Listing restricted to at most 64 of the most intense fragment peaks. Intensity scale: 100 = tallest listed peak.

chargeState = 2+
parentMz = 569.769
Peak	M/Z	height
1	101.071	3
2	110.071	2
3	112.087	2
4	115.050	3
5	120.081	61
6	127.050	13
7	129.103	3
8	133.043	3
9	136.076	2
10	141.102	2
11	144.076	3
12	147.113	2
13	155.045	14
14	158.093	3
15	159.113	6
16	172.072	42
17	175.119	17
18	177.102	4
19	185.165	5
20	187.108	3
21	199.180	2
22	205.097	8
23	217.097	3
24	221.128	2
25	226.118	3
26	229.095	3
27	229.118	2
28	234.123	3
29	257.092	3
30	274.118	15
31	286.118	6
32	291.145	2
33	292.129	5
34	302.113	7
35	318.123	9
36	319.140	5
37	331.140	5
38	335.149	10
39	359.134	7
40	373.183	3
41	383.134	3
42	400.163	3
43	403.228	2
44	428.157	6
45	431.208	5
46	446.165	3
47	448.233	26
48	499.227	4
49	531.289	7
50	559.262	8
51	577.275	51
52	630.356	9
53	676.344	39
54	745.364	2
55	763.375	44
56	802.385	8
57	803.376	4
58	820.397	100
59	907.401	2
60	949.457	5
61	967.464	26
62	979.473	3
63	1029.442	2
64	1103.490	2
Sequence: GNFGSVELC[Carbamidomethyl]R (confidence 99%)
PTMs: carbamidomethylation on C9
Calculated mass: 1137.5237 Da
Share of listed intensity explained: 84%
Cleavages seen: 8 of 9
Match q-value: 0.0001
Source protein: Tyrosine-protein kinase JAK3 (JAK3, P52333)
Observed mass: 1137.523 Da
Peak annotations: y7 (820.397), imm. F (120.081), y4 (577.275), y6 (763.375), b2 (172.072), y5 (676.344), y8 (967.464), y3 (448.233), y1 (175.119), FGS-H2O internal (274.118), b2-NH3 (155.045), y2 (335.149), y2-NH3 (318.123), y4-H2O (559.262), y7-H2O (802.385), FG internal (205.097), b4-NH3 (359.134), b3-NH3 (302.113), SV-CO internal (159.113), b3 (319.140), y8-H2O (949.457), y3-NH3 (431.208), FGS internal (292.129), y7-NH3 (803.376), FG-CO internal (177.102), a2 (144.076), b5-NH3 (446.165), y6-H2O^2 (373.183), SV internal (187.108), y1-NH3 (158.093), imm. C(cam) (133.043), imm. R-NH3 (112.087), y6-H2O (745.364), VE internal (229.118), a3 (291.145)

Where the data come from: Sample origin: Homo sapiens. Affinity-based chemoproteomics was used to find protein targets of the G9a/GLP inhibitor UNC0638 and its inactive control UNC0737. A biotinylated UNC0638 analogue on streptavidin beads enriched binders from MCF7 or PBMC lysates pre-incubated with DMSO, UNC0638 or UNC0737 as competitors. Recorded for this sample: strain: peripheral blood mononuclear cells; material: whole cell lysate; extract: affinity pull-down on immobilised UNC0965 (biotinylated UNC0638). Proteins were digested with trypsin. The mass spectrometer used for acquisition was Q Exactive. Multiply charged fragments may be listed at their singly charged m/z, since the data were charge-deconvoluted.